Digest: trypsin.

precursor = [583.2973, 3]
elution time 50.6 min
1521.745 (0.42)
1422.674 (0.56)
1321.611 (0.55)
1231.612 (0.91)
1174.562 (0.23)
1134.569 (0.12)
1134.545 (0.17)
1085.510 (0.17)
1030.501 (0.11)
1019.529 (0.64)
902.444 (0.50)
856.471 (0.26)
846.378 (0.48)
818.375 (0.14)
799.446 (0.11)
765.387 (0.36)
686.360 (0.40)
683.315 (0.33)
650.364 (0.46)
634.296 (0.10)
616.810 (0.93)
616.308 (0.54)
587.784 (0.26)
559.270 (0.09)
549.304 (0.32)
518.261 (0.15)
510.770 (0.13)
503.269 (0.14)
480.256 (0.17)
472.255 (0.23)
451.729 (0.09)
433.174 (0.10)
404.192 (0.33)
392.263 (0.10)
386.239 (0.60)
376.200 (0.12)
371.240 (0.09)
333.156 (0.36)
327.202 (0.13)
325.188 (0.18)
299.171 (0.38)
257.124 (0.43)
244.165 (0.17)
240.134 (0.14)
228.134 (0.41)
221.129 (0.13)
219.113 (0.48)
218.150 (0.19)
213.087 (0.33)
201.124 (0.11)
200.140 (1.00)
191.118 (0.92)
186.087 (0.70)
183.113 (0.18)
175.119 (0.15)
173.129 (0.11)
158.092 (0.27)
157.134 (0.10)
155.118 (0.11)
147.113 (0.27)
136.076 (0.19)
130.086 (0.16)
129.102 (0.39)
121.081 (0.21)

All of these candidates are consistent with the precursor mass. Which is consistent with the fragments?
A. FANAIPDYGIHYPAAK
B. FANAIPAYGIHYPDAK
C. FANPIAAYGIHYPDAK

FANAIPDYGIHYPAAK, listed as A.

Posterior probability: 0.99
Assignments: y2-H2O at 200.140; a2 at 191.118; y11 at 1231.612; y9 at 1019.529; y4 at 386.239; y11++ at 616.308; b2 at 219.113; int ANA at 257.124; y6 at 686.360; y1-H2O at 129.102; int NAI at 299.171; y14++ at 765.387; b3 at 333.156; b4 at 404.192; int PDYGIH at 683.315; y5 at 549.304; y1 at 147.113; y8 at 856.471; y2 at 218.150; immonium Y at 136.076; y1-NH3 at 130.086; int PAA at 240.134; a4 at 376.200; y2-NH3 at 201.124; y7 at 799.446; int PDYG at 433.174; y10-NH3++ at 559.270